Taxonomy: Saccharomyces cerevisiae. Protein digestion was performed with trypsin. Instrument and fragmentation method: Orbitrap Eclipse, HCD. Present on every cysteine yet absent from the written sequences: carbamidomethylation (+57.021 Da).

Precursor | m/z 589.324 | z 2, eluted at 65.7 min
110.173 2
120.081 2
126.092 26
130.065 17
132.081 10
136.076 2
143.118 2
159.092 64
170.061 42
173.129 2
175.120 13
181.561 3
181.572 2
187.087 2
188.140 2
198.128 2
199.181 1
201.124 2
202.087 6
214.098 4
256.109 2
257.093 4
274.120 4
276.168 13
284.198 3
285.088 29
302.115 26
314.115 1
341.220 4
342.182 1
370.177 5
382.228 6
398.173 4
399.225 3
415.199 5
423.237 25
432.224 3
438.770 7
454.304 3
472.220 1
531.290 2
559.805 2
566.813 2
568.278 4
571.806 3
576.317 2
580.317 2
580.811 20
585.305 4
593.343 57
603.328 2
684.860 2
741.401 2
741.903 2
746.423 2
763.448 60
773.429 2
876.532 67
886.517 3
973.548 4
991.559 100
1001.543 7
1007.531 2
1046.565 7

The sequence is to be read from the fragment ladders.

The precursor is at m/z 589.324, its charge is 2+, and its neutral mass is 1176.633 Da.

y ladder (C-terminus first), start = water + proton (19.018):
y1 175.120: +156.102 = R
y2 276.168: +101.048 = T
y3 423.237: +147.069 = F
y ion 593.343: +170.106 = a gap consistent with A + V, or G + L/I
y ion 763.448: +170.105 = a gap consistent with A + V, or G + L/I
y ion 876.532: +113.084 = L/I
y ion 991.559: +115.027 = D
End of the y ladder to MH+: 186.08 = W

From the N-terminus, the b series, with one proton (1.007) as its origin:
b2 302.115: +301.108 = a gap consistent with D + W
b3 415.199: +113.084 = L/I
b ion 585.305: +170.106 = a gap consistent with A + V, or G + L/I

What the steps support is WDL{170.106}{170.106}FTR; they leave the rest open. Each L may be isoleucine.

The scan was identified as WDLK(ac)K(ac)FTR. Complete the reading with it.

170.106 Da is K(ac), whose residues add up to 170.106.
170.106 Da is K(ac), whose residues add up to 170.106.
Total: 1176.629 Da calculated, 1176.633 Da from the precursor.

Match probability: 90%
Fragment ions:
- Imm-F, 120.081
- Imm-K(ac)-NH3, 126.092
- Imm-K(ac), 143.118
- Imm-W, 159.092
- y1, 175.120
- a2, 274.120
- y2, 276.168
- int. LK(ac), 284.198
- b2, 302.115
- int. K(ac)K(ac), 341.220
- y5(2+), 382.228
- int. DLK(ac), 399.225
- b3, 415.199
- y3, 423.237
- y6(2+), 438.770
- int. LK(ac)K(ac), 454.304
- b4-NH3, 568.278
- y4-NH3, 576.317
- parent-H2O(2+), 580.317
- parent-NH3(2+), 580.811
- b4, 585.305
- y4, 593.343
- y5-NH3, 746.423
- y5, 763.448
- y6, 876.532
- y7-H2O, 973.548
- y7, 991.559